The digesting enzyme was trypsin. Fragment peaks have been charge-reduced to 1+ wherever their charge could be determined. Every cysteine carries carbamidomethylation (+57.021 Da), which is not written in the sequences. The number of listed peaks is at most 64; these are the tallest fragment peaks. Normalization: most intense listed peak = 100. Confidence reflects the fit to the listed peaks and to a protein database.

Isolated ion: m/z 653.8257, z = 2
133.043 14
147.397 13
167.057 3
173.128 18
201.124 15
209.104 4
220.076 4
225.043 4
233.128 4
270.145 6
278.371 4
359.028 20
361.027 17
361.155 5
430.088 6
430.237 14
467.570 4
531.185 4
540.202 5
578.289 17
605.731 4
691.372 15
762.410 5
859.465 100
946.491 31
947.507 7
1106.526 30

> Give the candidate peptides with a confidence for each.
SLCSPALSTASGR
Match probability: 99%

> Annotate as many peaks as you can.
{"133.043": "immonium C(cam)", "173.128": "a2", "201.124": "b2", "361.155": "b3", "430.237": "y9²⁺", "578.289": "y6", "691.372": "y7", "762.410": "y8", "859.465": "y9", "946.491": "y10", "1106.526": "y11"}

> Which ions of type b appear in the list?
b2 and b3.